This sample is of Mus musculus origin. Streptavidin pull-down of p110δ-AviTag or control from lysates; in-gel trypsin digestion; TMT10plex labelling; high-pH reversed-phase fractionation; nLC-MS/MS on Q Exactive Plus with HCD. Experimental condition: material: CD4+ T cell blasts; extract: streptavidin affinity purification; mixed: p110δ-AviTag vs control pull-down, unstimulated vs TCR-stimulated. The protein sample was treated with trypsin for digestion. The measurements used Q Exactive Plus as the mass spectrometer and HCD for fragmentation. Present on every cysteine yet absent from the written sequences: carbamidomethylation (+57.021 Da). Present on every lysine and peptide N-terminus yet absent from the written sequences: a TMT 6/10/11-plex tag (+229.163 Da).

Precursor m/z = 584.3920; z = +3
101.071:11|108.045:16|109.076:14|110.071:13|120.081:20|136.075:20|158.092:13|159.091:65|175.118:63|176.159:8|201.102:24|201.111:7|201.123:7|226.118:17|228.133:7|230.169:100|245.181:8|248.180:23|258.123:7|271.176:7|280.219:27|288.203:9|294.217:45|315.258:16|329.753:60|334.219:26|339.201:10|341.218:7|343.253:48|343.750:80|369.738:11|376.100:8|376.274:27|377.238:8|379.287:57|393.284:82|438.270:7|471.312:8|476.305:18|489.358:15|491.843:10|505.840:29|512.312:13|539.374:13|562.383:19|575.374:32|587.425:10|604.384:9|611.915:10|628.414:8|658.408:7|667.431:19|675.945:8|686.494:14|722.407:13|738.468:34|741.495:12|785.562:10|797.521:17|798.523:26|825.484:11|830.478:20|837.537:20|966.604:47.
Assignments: 230.169 = whole tag, 393.284 = b3^2+, 343.750 = b2^2+, 175.118 = y1, 966.604 = y8, 294.217 = b1^2+, 505.840 = b5^2+, 667.431 = b8-17^2+, 562.383 = b6^2+, 686.494 = b2, 158.092 = y1-17, 512.312 = y4-17, 741.495 = y6, 101.071 = imm. Q, 339.201 = internal-PQL, 611.915 = b7^2+, 785.562 = b3, 587.425 = b1, 288.203 = y2, 675.945 = b8^2+, 628.414 = y5, 341.218 = internal-QLV, 271.176 = y2-17, 438.270 = internal-VPQL
Sequences that fit:
1) KVVPQLVQILR, near certain, 99%
Mods: only the fixed ones
Cleavages seen: 9 of 10
From protein: AP-1 complex subunit gamma-like 2 (Ap1g2, O88512)
Position in protein: 215-225
Protein's organism: Mus musculus
Observed mass: 1750.154 Da
Stretches of unproven order: P4-Q5